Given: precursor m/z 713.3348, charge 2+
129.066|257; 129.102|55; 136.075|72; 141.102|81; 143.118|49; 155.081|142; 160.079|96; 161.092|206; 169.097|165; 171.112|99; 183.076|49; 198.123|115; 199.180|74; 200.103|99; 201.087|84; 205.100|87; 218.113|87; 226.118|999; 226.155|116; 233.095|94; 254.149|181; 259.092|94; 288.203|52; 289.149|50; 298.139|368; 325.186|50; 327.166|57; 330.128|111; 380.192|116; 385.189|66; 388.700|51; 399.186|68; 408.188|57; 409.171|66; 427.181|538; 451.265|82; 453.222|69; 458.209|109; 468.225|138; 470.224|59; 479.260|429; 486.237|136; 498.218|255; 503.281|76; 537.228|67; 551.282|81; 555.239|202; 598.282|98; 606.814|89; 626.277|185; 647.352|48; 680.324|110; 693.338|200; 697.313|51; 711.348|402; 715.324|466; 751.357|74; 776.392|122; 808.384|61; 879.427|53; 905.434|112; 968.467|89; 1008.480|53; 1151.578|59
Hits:
#1 MTPQPGVPAEEAGAA (0.99)
Elemental formula: C60H96N16O22S | Monoisotopic mass: 1424.6606 Da | Mass error: -3.9 ppm | Backbone bonds with an ion: 7 of 14 | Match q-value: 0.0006 | Order not shown by the fragments: M1-T2, P3-Q4, P5-V7, P8-E10
Identified fragments: y2 at 161.092; y3 at 218.113; y4 at 289.149; y8 at 715.324; y11 at 968.467; b2 at 233.095; b4 at 458.209; b7 at 711.348; b10 at 1008.480; y3-H2O at 200.103; y8-H2O at 697.313; b7-H2O at 693.338; a2 at 205.100; PGV internal at 254.149; PAE internal at 298.139; GVPA internal at 325.186; TPQ internal at 327.166; AEE internal at 330.128; PQPG internal at 380.192; PAEE internal at 427.181; PQPGV internal at 479.260; PAEEA internal at 498.218; PGVPAE internal at 551.282; PAEEAG internal at 555.239

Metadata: Sample species: Marchantia polymorpha. The digest was prepared with trypsin. How were the spectra acquired? On Orbitrap Exploris 480, using HCD.